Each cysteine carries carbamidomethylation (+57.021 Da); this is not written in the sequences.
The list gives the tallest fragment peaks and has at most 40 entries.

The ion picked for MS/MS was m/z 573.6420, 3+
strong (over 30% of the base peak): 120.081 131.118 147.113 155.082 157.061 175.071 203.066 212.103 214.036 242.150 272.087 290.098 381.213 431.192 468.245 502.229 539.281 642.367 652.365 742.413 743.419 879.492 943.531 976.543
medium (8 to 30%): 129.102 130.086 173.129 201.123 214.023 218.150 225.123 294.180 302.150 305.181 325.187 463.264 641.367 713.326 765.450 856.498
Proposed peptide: LQPGFEAPNILAYSAK
ID confidence: 99%
Mods: none; Precursor mass error: +0.1 ppm; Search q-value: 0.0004; From protein: Glutamine synthetase (glnA, B9L8G1); Position in protein: 325-340; Neutral mass: 1717.904 Da; Order not shown by the fragments: L1-Q2, P3-A7
Fragment ions: 120.081 is immonium F, 129.102 is y1-H2O, 130.086 is y1-NH3, 147.113 is y1, 201.123 is y2-NH3, 218.150 is y2, 225.123 is b2-NH3, 242.150 is b2, 302.150 is PGF internal, 305.181 is y3, 325.187 is PNI internal, 431.192 is PGFE internal, 468.245 is y4, 502.229 is PGFEA internal, 539.281 is y5, 652.365 is y6, 765.450 is y7, 879.492 is y8, 976.543 is y9

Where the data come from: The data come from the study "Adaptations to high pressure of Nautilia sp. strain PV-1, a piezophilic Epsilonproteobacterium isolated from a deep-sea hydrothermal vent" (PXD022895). The sample was obtained from Nautilia sp. PV-1. The study examines how hydrostatic pressure affects protein expression in a piezophilic, thermophilic, chemolithoautotrophic deep-sea vent bacterium. Cells were grown in a high-pressure continuous culture at high pressure (20 MPa) and low pressure, and in low-pressure batch culture, and compared by label-free spectral-counting proteomics with two biological and two technical replicates. Cells lysed in Laemmli buffer with sonication and urea, SDS-PAGE gel bands trypsin-digested, peptides desalted on a precolumn and separated on a 75 µm nano column; label-free spectral counting on Q Exactive HF with nanoelectrospray. Experimental condition: strain: PV-1; material: cells; genome: NZ_CP026530. Proteolysis was carried out with trypsin. Data were collected on Q Exactive HF.